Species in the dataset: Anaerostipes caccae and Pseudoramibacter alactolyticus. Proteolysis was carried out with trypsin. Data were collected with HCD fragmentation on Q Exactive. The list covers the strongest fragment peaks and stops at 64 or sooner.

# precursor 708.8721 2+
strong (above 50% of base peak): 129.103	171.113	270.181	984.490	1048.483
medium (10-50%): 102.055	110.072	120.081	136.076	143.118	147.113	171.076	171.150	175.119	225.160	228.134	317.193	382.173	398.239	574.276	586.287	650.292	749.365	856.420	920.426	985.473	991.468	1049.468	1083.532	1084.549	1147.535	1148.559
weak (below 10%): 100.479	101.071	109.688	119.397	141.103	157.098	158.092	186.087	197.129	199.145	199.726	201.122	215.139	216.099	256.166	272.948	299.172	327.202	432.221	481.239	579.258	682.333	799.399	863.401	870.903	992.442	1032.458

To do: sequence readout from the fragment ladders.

Since the precursor at m/z 708.8721 has charge 2+, its neutral mass is 1415.730 Da.

The y-ion series, read from the C-terminus, with a start of 19.018 (water plus a proton):
y1 175.119: +156.101 = R
y3 317.193: +142.074 = a mass that would fit A + A
y4 432.221: +115.028 = D
y5 579.258: +147.037 = M(+15.99)
y6 650.292: +71.034 = A
y7 749.365: +99.073 = V
y8 863.401: +114.036 = N
y9 920.426: +57.025 = G
y10 991.468: +71.042 = A
y11 1048.483: +57.015 = G
The gap from the last y ion to the whole peptide (MH+) is 368.25, which corresponds to an unresolved gap

b series | from N-terminus | start H+ (1.007):
b2 171.113: +170.106 = a gap, perhaps A + V, or G + L/I
b3 270.181: +99.068 = V

From b 270.181, y 1048.483 and the neutral mass: 99.08 = V

Reading, N- to C-terminus: [170.106 Da]VVGAGNVAM(+15.99)D[142.074 Da]R (unresolved stretches are given as masses).

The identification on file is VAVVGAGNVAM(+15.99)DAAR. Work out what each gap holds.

VA accounts for the 170.106 gap (calc. 170.106).
AA accounts for the 142.074 gap (calc. 142.074).
Its calculated mass is 1415.719 Da, and the precursor gives 1415.730.

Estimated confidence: 0.99
Fragment annotation:
129.103	VG-CO internal
143.118	a2
157.098	VG internal
158.092	y1-NH3
171.113	b2
171.150	VV-CO internal
175.119	y1
186.087	GAG internal
199.145	VV internal
228.134	VGA internal
256.166	VVG internal
270.181	b3
317.193	y3
327.202	AVVG internal
432.221	y4
574.276	y12++
579.258	y5
650.292	y6
749.365	y7
863.401	y8
920.426	y9
984.490	y11-CH4SO
991.468	y10
1048.483	y11